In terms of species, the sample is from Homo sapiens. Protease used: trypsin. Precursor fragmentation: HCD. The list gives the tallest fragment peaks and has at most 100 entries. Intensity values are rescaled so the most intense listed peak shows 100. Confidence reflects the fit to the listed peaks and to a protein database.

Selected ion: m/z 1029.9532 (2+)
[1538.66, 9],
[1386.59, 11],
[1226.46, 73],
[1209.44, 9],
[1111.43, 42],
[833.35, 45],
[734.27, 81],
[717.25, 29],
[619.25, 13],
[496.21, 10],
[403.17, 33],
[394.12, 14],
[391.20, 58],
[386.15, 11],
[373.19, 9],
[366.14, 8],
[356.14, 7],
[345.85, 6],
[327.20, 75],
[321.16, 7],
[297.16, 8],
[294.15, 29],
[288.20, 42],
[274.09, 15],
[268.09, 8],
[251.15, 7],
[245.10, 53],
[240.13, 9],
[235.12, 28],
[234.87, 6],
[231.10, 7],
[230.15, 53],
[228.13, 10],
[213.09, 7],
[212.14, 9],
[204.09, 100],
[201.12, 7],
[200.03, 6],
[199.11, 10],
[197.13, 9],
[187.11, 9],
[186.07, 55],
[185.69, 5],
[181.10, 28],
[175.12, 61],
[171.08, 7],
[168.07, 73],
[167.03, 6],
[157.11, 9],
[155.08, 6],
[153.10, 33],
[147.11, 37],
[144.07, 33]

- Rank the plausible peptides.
  RMDSEDVYDDVETIPM[Oxidation]K
ID confidence: 99%

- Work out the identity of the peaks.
  147.11 y1 | 230.15 y2-CH4SO | 294.15 y2 | 327.20 y3-CH4SO | 373.19 y3-H2O | 386.15 b3-NH3 | 391.20 y3 | 394.12 int(YDD) | 403.17 b3 | 619.25 b5 | 717.25 b6-NH3 | 734.27 b6 | 833.35 b7 | 1111.43 b9 | 1209.44 b10-NH3 | 1226.46 b10

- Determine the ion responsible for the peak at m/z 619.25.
  The ion at m/z 619.25 is b5, corresponding to the first 5 residues (RMDSE), charge 1+.